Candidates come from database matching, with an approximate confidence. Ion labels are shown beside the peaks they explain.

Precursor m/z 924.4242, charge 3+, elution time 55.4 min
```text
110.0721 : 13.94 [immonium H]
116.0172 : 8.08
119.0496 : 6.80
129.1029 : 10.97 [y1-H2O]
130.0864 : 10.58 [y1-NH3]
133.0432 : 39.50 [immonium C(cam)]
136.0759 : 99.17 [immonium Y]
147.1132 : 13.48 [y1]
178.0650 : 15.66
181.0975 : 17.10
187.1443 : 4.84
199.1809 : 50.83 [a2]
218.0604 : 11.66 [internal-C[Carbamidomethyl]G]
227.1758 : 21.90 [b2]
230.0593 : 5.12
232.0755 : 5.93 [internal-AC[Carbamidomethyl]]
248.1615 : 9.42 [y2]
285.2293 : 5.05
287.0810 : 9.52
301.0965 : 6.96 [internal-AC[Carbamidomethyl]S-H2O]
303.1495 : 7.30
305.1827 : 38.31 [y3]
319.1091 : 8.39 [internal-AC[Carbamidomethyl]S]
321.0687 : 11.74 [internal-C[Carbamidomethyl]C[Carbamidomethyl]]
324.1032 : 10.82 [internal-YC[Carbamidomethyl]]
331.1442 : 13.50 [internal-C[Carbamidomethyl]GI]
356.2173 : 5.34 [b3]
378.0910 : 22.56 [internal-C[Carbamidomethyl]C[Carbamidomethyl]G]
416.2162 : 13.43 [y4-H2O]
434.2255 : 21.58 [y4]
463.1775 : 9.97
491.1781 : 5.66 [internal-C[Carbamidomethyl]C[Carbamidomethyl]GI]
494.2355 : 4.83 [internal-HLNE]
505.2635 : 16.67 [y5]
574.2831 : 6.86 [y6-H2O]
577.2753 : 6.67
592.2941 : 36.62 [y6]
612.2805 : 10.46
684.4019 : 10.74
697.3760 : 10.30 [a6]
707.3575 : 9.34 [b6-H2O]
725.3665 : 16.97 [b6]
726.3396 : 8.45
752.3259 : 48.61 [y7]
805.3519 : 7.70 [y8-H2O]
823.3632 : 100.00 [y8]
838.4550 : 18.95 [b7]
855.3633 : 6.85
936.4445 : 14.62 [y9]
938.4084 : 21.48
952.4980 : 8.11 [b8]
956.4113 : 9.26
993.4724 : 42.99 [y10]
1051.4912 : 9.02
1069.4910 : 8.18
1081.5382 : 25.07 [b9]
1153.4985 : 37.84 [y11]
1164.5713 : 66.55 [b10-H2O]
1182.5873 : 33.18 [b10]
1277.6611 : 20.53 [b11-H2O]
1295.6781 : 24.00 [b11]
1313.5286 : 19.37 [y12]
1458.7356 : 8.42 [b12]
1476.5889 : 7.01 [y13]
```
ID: LIEMTHLNETLYC[Carbamidomethyl]C[Carbamidomethyl]GIAC[Carbamidomethyl]SAEGTK, 99%
Elemental formula: C115H187N31O40S4; Error: +2.6 ppm; Intensity explained: 85%; Backbone bonds with an ion: 20 of 23; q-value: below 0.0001; Protein match: 4-hydroxybutyryl-CoA dehydratase/vinylacetyl-CoA-Delta-isomerase (HMPREF9195_01869, A0AA87NQI7); Measured neutral mass: 2770.251 Da

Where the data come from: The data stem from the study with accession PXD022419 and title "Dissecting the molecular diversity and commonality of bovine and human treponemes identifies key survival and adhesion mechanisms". Sample details: material: cell pellet. Cleaved with trypsin. The spectra were recorded on Q Exactive.